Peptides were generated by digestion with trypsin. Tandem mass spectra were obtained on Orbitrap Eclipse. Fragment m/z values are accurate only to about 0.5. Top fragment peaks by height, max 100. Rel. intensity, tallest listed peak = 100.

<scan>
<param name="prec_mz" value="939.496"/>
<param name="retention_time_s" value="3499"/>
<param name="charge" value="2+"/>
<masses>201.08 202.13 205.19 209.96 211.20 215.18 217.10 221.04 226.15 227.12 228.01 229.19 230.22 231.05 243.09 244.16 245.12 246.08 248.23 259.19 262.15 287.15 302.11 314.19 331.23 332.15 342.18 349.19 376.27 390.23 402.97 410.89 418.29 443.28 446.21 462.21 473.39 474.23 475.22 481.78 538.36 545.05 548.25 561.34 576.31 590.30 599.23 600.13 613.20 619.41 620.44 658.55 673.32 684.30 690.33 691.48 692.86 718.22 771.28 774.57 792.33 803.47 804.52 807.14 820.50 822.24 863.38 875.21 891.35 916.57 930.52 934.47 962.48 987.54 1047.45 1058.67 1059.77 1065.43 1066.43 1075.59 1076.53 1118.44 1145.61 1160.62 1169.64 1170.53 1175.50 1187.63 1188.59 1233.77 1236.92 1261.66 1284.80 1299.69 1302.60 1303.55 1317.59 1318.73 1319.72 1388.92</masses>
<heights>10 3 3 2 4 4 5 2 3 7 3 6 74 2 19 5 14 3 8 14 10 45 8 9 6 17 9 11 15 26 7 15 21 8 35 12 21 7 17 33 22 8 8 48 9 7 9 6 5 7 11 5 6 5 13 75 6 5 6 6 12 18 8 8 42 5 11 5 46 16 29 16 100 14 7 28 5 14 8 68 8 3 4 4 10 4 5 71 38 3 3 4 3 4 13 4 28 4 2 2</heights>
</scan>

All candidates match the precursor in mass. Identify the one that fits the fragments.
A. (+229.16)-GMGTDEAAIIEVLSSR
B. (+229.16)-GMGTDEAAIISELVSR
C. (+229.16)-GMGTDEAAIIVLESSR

(A)

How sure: very high, 99%
Ion assignments:
y2-NH3+	245.12
a1+	259.19
y2+	262.15
b1+	287.15
y3-H2O+	331.23
y3-NH3+	332.15
y3+	349.19
a2+	390.23
b2+	418.29
y4+	462.21
b3+	475.22
a4+	548.25
y5+	561.34
b4+	576.31
y6+	690.33
b5+	691.48
a6+	792.33
y7+	803.47
y7+ M+1	804.52
b6+	820.50
a7+	863.38
b7+	891.35
y8+	916.57
parent-H2O++	930.52
a8+	934.47
b8+	962.48
y9+	987.54
y10+	1058.67
y10+ M+1	1059.77
b9+	1075.59
b9+ M+1	1076.53
a10+	1160.62
y11-H2O+	1169.64
y11+	1187.63
b11-H2O+	1299.69
y12+	1302.60
y12+ M+1	1303.55
b11+	1317.59
b11+ M+1	1318.73